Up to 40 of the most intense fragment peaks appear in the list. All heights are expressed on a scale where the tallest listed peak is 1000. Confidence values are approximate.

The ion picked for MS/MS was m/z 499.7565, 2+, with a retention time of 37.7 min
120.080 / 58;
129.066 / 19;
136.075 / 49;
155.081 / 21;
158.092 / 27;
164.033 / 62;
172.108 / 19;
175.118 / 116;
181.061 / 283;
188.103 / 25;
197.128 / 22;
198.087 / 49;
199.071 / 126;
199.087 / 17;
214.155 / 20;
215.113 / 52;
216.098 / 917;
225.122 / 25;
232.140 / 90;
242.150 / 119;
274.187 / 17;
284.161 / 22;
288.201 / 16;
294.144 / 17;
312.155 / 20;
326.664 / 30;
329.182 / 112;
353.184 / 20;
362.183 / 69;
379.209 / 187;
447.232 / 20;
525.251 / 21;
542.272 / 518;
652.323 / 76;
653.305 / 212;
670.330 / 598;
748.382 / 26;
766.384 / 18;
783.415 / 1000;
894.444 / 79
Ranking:
1. SQLQYFGR	99%
Elemental formula: C45H67N13O13
Mass error: +0.3 ppm
Backbone bonds with an ion: 6 of 7
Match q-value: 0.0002
Neutral mass: 997.498 Da
Residues whose order the peaks leave open: S1-Q2
Explained peaks:
120.080 / 58 Imm-F;
129.066 / 19 n/a;
136.075 / 49 Imm-Y;
155.081 / 21 n/a;
158.092 / 27 y1-NH3;
164.033 / 62 n/a;
172.108 / 19 n/a;
175.118 / 116 y1;
181.061 / 283 n/a;
188.103 / 25 a2;
197.128 / 22 n/a;
198.087 / 49 b2-H2O;
199.071 / 126 b2-NH3;
199.087 / 17 n/a;
214.155 / 20 QL-CO internal;
215.113 / 52 y2-NH3;
216.098 / 917 b2;
225.122 / 25 n/a;
232.140 / 90 y2;
242.150 / 119 QL internal;
274.187 / 17 n/a;
284.161 / 22 n/a;
288.201 / 16 n/a;
294.144 / 17 n/a;
312.155 / 20 b3-NH3;
326.664 / 30 n/a;
329.182 / 112 b3;
353.184 / 20 n/a;
362.183 / 69 y3-NH3;
379.209 / 187 y3;
447.232 / 20 n/a;
525.251 / 21 y4-NH3;
542.272 / 518 y4;
652.323 / 76 n/a;
653.305 / 212 y5-NH3;
670.330 / 598 y5;
748.382 / 26 n/a;
766.384 / 18 y6-NH3;
783.415 / 1000 y6;
894.444 / 79 y7-NH3

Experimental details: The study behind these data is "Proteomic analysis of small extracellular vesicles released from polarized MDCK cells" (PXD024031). Derived from Canis lupus familiaris. Conditions of this sample: strain: MDCK; material: small extracellular vesicles (100,000 g pellet) from conditioned medium; medium: culture medium without fetal bovine serum. The proteins underwent trypsin digestion. The data come from Q Exactive.